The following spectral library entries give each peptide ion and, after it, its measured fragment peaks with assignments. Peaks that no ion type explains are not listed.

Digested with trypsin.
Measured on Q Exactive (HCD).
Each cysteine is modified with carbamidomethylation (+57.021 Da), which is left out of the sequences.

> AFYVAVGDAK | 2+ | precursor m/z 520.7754
Masse 72.081, Int. 18 (imm V)
Masse 84.081, Int. 14 (imm K-NH3)
Masse 88.040, Int. 1 (imm D)
Masse 120.081, Int. 100 (imm F)
Masse 129.102, Int. 23 (y1-H2O)
Masse 130.086, Int. 6 (y1-NH3)
Masse 136.076, Int. 98 (imm Y)
Masse 143.118, Int. 5 (int VA-CO)
Masse 147.113, Int. 10 (y1)
Masse 171.113, Int. 8 (int VA)
Masse 191.118, Int. 75 (a2)
Masse 200.139, Int. 5 (y2-H2O)
Masse 201.123, Int. 1 (y2-NH3)
Masse 218.150, Int. 33 (y2)
Masse 219.113, Int. 34 (b2)
Masse 228.134, Int. 3 (int AVG)
Masse 235.144, Int. 25 (int YV-CO)
Masse 244.093, Int. 2 (int GDA)
Masse 263.139, Int. 10 (int YV)
Masse 272.123, Int. 4 (int VGD)
Masse 283.144, Int. 13 (int FY-CO)
Masse 311.138, Int. 7 (int FY)
Masse 315.167, Int. 2 (y3-H2O)
Masse 333.176, Int. 4 (y3)
Masse 334.176, Int. 9 (int YVA)
Masse 343.160, Int. 8 (int AVGD)
Masse 372.188, Int. 2 (y4-H2O)
Masse 382.176, Int. 9 (b3)
Masse 390.198, Int. 19 (y4)
Masse 489.266, Int. 13 (y5)
Masse 560.303, Int. 32 (y6)
Masse 659.371, Int. 16 (y7)
Masse 822.434, Int. 9 (y8)
Reliability: 99%

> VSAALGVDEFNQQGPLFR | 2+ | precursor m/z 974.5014
Masse 157.134, Int. 12 (int AL-CO)
Masse 159.076, Int. 18 (int SA)
Masse 169.097, Int. 28 (b2-H2O)
Masse 171.112, Int. 12 (int LG)
Masse 175.119, Int. 47 (y1)
Masse 183.149, Int. 11 (int PL-CO)
Masse 185.128, Int. 18 (int AL)
Masse 187.108, Int. 11 (b2)
Masse 211.144, Int. 10 (int PL)
Masse 212.103, Int. 14 (int SAA-H2O)
Masse 230.113, Int. 61 (int SAA)
Masse 233.164, Int. 11 (int LF-CO)
Masse 240.134, Int. 64 (b3-H2O)
Masse 242.149, Int. 16 (int ALG)
Masse 256.165, Int. 12 (int AAL)
Masse 258.144, Int. 38 (b3)
Masse 261.159, Int. 18 (int LF)
Masse 301.187, Int. 15 (a4)
Masse 322.187, Int. 24 (y2)
Masse 329.182, Int. 48 (b4)
Masse 343.197, Int. 34 (int SAAL)
Masse 471.292, Int. 10 (a6)
Masse 481.277, Int. 17 (b6-H2O)
Masse 499.288, Int. 16 (b6)
Masse 532.324, Int. 23 (y4)
Masse 589.346, Int. 60 (y5)
Masse 717.401, Int. 20 (y6)
Masse 845.462, Int. 17 (y7)
Masse 959.505, Int. 31 (y8)
Masse 1106.571, Int. 33 (y9)
Masse 1235.616, Int. 30 (y10)
Masse 1236.617, Int. 34 (y10 isotope)
Masse 1333.618, Int. 11 (y11-NH3)
Masse 1350.644, Int. 66 (y11)
Masse 1351.646, Int. 78 (y11 isotope)
Masse 1449.714, Int. 18 (y12)
Masse 1506.734, Int. 76 (y13)
Masse 1507.734, Int. 100 (y13 isotope)
Masse 1619.818, Int. 11 (y14)
Reliability: 99%